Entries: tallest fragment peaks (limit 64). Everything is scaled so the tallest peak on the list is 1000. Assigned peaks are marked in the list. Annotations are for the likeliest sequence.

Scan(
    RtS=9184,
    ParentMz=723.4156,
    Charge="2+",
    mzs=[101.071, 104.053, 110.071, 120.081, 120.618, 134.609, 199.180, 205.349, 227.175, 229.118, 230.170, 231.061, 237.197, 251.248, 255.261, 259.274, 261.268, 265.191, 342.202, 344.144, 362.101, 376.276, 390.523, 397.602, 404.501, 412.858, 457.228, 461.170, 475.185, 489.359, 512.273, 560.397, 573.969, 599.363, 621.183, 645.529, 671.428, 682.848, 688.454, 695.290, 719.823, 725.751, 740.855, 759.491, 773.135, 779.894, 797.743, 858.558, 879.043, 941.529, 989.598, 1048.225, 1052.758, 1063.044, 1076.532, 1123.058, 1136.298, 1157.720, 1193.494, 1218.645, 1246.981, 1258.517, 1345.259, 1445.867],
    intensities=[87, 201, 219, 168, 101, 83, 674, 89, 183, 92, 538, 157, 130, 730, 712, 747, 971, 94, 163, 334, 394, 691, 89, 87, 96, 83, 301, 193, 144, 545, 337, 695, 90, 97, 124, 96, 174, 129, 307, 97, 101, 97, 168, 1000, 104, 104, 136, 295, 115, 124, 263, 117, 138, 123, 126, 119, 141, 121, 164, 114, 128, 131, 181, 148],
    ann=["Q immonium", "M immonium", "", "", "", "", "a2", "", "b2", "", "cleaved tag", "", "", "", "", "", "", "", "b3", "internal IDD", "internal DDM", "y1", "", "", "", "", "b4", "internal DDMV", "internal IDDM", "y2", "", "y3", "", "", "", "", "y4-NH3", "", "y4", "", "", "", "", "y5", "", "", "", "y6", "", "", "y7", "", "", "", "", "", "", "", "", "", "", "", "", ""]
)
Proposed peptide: LIDDMVAQALK[TMT6plex] (very high)
Molecular formula: C61[13C]4H113N14[15N]O19S; Monoisotopic mass: 1444.8162 Da; Mass error: +0.3 ppm; Explained intensity: 46%; Backbone bonds with an ion: 9 of 10; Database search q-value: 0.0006; Neutral mass: 1444.817 Da; Order taken from the database: none

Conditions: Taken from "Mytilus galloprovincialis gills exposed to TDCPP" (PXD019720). The specimen is from Mytilus galloprovincialis. Recorded for this sample: run type: fraction series; material: gills; mixed conditions: control, solvent control (acetone) and TDCPP 10 µg/L at 7 and 28 days; extract: high pH reversed-phase peptide fraction; fraction: fraction 4. Digest: trypsin. MS/MS acquired on LTQ Orbitrap Elite.